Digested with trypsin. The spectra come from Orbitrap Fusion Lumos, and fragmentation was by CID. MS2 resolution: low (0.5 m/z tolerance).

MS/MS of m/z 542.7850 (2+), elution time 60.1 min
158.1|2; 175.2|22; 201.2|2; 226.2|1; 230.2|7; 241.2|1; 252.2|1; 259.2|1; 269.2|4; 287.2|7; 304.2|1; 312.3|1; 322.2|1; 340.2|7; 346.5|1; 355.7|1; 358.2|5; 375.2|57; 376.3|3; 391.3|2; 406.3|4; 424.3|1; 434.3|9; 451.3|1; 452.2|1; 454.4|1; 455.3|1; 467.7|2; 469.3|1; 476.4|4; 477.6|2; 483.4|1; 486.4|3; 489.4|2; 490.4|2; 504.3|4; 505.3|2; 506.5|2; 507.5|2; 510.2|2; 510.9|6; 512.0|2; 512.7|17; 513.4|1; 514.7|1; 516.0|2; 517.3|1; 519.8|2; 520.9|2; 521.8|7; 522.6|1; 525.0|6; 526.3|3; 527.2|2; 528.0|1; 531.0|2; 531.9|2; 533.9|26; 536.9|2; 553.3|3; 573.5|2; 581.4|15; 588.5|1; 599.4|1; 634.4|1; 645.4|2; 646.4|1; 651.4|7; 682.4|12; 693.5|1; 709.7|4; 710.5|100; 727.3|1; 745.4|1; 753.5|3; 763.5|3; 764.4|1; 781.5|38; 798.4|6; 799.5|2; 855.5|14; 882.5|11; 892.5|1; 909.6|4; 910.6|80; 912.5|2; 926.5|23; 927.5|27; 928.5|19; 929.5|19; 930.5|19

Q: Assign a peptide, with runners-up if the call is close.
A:
1. [TMT6plex]-GFFEAER [99%]

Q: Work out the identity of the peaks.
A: 158.1 is y1-NH3+, 175.2 is y1+, 358.2 is y3-NH3+, 375.2 is y3+, 376.3 is y3+ M+1, 406.3 is a2+, 434.3 is b2+, 486.4 is y4-H2O+, 504.3 is y4+, 533.9 is precursor-H2O++, 553.3 is a3+, 581.4 is b3+, 651.4 is y5+, 682.4 is a4+, 710.5 is b4+, 753.5 is a5+, 763.5 is b5-H2O+, 764.4 is b5-H2O+ M+1, 781.5 is b5+, 798.4 is y6+, 799.5 is y6+ M+1, 882.5 is a6+, 910.6 is b6+